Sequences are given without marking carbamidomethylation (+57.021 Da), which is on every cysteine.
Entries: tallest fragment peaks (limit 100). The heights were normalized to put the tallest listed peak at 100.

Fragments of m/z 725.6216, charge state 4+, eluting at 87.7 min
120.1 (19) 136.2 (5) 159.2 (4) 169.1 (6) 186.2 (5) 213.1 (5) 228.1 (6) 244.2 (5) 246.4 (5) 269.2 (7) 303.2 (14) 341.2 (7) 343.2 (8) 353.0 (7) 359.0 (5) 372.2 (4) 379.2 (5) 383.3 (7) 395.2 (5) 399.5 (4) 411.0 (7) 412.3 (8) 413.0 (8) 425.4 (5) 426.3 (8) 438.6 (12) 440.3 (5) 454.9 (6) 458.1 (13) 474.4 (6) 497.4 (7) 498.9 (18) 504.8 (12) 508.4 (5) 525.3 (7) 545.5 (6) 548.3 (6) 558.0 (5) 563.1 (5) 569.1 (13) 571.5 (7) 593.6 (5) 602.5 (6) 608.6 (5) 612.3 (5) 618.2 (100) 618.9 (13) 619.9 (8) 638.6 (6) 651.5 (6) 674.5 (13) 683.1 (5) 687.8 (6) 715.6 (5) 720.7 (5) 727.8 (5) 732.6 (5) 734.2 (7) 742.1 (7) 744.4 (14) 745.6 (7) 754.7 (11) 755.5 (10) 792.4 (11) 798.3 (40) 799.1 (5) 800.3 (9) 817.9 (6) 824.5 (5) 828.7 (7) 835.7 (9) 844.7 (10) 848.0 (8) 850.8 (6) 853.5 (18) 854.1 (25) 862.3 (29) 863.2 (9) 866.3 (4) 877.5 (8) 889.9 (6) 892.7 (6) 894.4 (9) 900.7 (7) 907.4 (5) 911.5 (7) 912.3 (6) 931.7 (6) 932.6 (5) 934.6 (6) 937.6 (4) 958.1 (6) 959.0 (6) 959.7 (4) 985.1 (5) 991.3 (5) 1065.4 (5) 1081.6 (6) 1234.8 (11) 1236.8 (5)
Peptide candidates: {"ENDVLTTTGFVQSCIPEALHAALEKR": "99%"}
Modifications: only the fixed ones | Precursor mass error: +0.9 ppm | Share of listed intensity explained: 34% | Backbone bonds with an ion: 12 of 25 | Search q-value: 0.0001 | Measured neutral mass: 2898.457 Da | Order not fixed by the main ion series: E1-N2, L5-G9, P16-E17, A18-E24, K25-R26
Identified fragments: 120.1 F immonium, 244.2 b2, 303.2 y2, 341.2 b3-H2O, 359.0 b3, 458.1 b4, 504.8 y9++, 569.1 y15-H2O+++ or y10++, 618.2 y11++, 674.5 y12++, 754.7 y13++, 798.3 y14++, 862.3 y15++, 911.5 y16++, 985.1 y17++, 1234.8 y11 or b23++

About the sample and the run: Organism of origin: Methylorubrum extorquens PA1. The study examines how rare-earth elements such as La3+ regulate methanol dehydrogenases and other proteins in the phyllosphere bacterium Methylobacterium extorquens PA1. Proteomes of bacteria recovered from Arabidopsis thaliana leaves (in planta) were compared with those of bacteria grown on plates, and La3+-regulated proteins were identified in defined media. The sample: strain: PA1; material: bacterial cells. The enzyme used for digestion was trypsin. Tandem mass spectra were obtained on Orbitrap Fusion by means of HCD fragmentation. Fragment tolerance: 0.5 m/z.